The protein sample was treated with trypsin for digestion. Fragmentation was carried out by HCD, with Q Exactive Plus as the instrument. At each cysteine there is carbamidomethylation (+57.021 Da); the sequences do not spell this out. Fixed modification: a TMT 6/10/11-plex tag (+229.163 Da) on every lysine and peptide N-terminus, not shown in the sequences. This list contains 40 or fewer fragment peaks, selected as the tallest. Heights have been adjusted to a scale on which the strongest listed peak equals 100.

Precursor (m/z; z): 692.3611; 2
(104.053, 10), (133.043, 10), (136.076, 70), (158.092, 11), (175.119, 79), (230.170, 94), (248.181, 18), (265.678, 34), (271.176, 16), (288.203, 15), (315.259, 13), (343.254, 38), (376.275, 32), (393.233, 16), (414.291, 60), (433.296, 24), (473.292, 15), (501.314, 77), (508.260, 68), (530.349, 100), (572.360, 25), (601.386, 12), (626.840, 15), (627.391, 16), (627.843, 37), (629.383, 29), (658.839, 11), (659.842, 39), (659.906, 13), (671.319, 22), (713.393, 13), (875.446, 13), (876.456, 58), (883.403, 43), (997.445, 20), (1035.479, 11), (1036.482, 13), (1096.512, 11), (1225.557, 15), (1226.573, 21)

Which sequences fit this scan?
YDYPDNVLR
Conf.: 99%

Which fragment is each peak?
mz,ion
175.119,y1
288.203,y2
501.314,y4
713.393,y6
876.456,y7
393.233,b1
508.260,b2
671.319,b3
883.403,b5
997.445,b6
1096.512,b7
158.092,y1-NH3
271.176,y2-NH3
136.076,Y immonium
230.170,intact tag

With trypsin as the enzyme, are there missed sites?
The peptide contains none.

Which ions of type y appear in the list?
y1, y2, y4, y6 and y7.

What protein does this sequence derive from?
Uncharacterized protein (DQK91_08585, A0A6P1ZIJ4), residues 89 to 97.

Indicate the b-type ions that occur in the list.
b1, b2, b3, b5, b6 and b7.